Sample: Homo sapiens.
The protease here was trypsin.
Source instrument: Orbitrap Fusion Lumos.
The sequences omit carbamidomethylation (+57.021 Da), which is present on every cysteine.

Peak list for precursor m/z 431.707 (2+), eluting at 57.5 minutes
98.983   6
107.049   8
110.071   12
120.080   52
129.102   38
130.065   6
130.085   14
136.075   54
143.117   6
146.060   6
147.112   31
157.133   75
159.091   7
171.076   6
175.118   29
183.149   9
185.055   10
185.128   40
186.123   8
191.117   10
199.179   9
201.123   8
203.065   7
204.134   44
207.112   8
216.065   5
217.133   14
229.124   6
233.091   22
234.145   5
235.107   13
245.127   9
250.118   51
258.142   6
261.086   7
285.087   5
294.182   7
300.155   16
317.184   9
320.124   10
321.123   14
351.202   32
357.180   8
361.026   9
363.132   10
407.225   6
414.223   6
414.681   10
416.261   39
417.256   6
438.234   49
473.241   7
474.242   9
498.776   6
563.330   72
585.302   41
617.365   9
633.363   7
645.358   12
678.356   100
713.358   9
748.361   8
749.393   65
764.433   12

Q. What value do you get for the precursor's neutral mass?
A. 861.399 Da, i.e. (m/z − 1.00728) × 2.

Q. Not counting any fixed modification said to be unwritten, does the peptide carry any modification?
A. Modifications to report: none.

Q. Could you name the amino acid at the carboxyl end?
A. Lysine, symbol K.

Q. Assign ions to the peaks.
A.
m/z 120.08: immonium F
m/z 129.10: y1-H2O+
m/z 130.09: y1-NH3+
m/z 136.08: immonium Y
m/z 147.11: y1+
m/z 186.12: y2-H2O+
m/z 204.13: y2+
m/z 250.12: a2+
m/z 261.09: b2-NH3+
m/z 351.20: y3+
m/z 438.23: y4+
m/z 585.30: y5+
m/z 748.36: y6+

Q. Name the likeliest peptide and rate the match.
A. NYFSFGK (99%)